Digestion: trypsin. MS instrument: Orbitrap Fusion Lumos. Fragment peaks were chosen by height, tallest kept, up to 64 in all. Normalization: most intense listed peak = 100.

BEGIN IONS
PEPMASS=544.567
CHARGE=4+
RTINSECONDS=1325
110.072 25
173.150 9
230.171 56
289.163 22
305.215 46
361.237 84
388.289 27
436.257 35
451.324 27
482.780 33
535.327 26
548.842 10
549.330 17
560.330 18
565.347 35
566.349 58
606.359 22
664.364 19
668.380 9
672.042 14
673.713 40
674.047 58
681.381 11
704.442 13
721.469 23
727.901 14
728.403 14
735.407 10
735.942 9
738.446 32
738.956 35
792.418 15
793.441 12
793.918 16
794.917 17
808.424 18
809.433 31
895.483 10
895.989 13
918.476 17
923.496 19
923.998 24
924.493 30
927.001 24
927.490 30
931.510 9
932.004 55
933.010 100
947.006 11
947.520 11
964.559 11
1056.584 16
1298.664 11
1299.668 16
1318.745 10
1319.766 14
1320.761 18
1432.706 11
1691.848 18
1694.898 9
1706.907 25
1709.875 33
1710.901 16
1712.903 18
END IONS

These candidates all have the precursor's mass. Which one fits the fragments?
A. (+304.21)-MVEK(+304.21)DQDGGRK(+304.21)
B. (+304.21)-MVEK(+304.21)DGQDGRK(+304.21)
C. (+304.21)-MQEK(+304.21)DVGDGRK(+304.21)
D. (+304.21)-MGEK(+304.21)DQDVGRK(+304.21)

The answer is A, (+304.21)-MVEK(+304.21)DQDGGRK(+304.21).

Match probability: 99%
Interpreted peaks: whole tag 305.215, y4 2+ 361.237, b1 436.257, y1 451.324, y6 2+ 482.780, b2 535.327, b4 2+ 548.842, b5 2+ 606.359, b3 664.364, y4-NH3 704.442, y4 721.469, b7 2+ 727.901, b7 2+ M+1 728.403, y6-NH3 947.520, y6 964.559, b10-H2O 1706.907